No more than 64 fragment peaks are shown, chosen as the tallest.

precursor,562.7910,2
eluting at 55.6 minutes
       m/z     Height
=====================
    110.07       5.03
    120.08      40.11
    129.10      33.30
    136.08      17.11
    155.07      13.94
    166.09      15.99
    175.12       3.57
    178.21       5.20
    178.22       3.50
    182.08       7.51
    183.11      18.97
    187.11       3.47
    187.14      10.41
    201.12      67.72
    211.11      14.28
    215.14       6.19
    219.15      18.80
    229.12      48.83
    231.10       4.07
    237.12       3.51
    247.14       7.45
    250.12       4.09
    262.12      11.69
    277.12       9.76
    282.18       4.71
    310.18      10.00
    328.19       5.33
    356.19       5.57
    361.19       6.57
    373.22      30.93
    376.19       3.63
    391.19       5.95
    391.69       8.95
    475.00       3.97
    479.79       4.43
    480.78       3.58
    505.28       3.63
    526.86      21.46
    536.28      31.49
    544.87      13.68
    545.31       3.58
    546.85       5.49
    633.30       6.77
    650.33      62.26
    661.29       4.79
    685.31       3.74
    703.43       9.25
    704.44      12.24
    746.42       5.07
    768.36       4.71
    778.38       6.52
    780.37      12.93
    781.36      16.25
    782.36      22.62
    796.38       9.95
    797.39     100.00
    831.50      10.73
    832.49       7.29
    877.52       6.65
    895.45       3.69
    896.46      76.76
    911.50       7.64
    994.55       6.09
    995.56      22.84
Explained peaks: 175.12 is y1+ +R, 373.22 is y3+ +PT, 536.28 is y4+ +Y, 650.33 is y5+ +N, 797.39 is y6+ +F, 896.46 is y7+ +V, 229.12 is b2+ +EV, 328.19 is b3+ +V, 356.19 is y3-NH3+, 633.30 is y5-NH3+, 780.37 is y6-NH3+, 211.11 is b2-H2O+, 310.18 is b3-H2O+, 201.12 is a2+, 219.15 is int VF-CO, 247.14 is int VF, 262.12 is int FN, 361.19 is int VFN, 120.08 is imm(F), 136.08 is imm(Y)
Top hit: EVVFNYPTR
P(correct): 99%
Runners-up: none found
Molecular formula: C52H77N13O15
Calculated mass: 1123.5662 Da
Precursor error: +1.1 ppm
Cleavages seen: 6 of 8
Measured neutral mass: 1123.567 Da

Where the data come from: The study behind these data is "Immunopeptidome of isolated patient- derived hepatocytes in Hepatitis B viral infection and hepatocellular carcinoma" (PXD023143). Biological source: Homo sapiens. Protease digestion: not performed. Which instrument and fragmentation? Orbitrap Fusion Lumos and HCD.